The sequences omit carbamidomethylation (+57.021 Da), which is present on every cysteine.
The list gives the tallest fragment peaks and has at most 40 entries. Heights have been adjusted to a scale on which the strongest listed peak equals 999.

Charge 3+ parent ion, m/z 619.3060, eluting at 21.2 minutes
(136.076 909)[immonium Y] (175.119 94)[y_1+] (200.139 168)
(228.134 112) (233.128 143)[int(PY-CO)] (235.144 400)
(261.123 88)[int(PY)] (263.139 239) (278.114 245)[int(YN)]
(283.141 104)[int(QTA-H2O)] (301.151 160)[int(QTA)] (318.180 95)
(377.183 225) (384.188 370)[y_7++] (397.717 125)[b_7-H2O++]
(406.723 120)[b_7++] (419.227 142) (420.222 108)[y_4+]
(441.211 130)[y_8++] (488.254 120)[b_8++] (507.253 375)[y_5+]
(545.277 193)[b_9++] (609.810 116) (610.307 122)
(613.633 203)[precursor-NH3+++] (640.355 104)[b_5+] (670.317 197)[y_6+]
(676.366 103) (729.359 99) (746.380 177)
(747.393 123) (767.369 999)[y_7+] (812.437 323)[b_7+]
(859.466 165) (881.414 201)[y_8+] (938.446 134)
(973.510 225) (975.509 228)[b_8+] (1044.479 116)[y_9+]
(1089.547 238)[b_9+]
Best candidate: IRQNQTAYNPYSTSGR
Reliability: very strong
Calculated monoisotopic mass: 1854.8973 Da
Error: -0.6 ppm
Explained intensity: 69%
Bonds covered: 8 of 15
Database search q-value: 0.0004
From protein: Nuclear pore complex protein DDB_G0274915 (DDB_G0274915, Q555D2)
Order not shown by the fragments: I1-Q5, T6-A7, T13-G15

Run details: Source organism: Dictyostelium discoideum. The sample: strain: AX3; genotype: wild type; treatment: immunoprecipitation with anti-O-Ser-fucose antibody; extract: anti-FOS immunoprecipitate. Protease for the digest: trypsin. Acquisition: HCD on Q Exactive Plus.